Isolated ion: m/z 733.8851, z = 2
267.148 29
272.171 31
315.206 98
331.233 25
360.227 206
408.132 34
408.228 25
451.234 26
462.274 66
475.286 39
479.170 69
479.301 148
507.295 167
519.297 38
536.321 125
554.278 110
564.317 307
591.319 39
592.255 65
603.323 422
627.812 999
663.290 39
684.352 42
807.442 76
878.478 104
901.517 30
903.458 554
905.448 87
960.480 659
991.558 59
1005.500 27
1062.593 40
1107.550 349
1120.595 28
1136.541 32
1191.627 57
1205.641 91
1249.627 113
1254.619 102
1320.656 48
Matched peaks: 331.233 y3, 360.227 b3, 408.228 internal-LFF, 462.274 y4, 479.301 a4, 507.295 b4, 536.321 a5, 554.278 y10^2, 564.317 b5, 591.319 y5, 627.812 y11^2, 684.352 y12^2, 903.458 y8, 960.480 y9, 1005.500 b9, 1107.550 y10, 1136.541 b10, 1249.627 b11, 1254.619 y11, 1320.656 b12
First choice: VLFFGPSQEMIAK (prob. 0.99)
Modified residues: none
Molecular formula: C69H107N15O18S
Error: -5.6 ppm
Measured neutral mass: 1465.756 Da
Residues whose order the peaks leave open: P6-Q8

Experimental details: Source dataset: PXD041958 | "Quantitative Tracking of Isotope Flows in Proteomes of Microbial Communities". Experimental condition: organism: acid mine drainage microbial community; material: biofilm; time: time point 0; setting: laboratory bioreactor, 40 °C, aerobic. Proteolysis: trypsin. Acquisition details: instrument LTQ Orbitrap Velos, fragmentation CID.